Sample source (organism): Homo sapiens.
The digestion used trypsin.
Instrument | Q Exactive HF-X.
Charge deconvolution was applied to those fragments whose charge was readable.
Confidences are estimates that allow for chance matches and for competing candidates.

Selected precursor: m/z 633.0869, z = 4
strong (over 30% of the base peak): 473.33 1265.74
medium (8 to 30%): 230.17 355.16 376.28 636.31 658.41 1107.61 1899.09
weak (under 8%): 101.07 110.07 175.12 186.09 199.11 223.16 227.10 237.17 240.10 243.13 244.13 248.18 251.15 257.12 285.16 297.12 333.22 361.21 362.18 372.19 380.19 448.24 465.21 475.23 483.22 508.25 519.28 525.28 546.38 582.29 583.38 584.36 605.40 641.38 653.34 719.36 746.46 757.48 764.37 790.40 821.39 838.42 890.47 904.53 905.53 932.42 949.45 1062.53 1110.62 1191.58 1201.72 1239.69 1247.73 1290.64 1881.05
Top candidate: HLEQQQGQLEVPEQQVGQPK[+229.1629]
How sure: secure
PTMs: a TMT 6/10/11-plex tag on K20
Formula: C106[13C]4H178N31[15N]O36
Calculated monoisotopic mass: 2528.3186 Da
Backbone bonds with an ion: 14 of 19
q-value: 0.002
Protein's organism: Homo sapiens
Precursor neutral mass: 2528.318 Da
Order not shown by the fragments: H1-L2, P12-Q15, G17-Q18
Peak identities:
mz,ion
473.33,y2
376.28,y1
230.17,whole tag
658.41,y4
636.31,b5
355.16,int PEQ
483.22,int PEQQ
949.45,b8
764.37,b6
101.07,imm(Q)
251.15,b2
110.07,imm(H)
821.39,b7
508.25,b4
237.17,y2(2+)
1191.58,b10
1062.53,b9
757.48,y5
1290.64,b11
362.18,b3-H2O
582.29,int PEQQV
380.19,b3
641.38,y4-NH3
223.16,a2
1239.69,y9
583.38,y3-H2O
932.42,b8-NH3
584.36,y3-NH3
475.23,b8(2+)
285.16,int QVG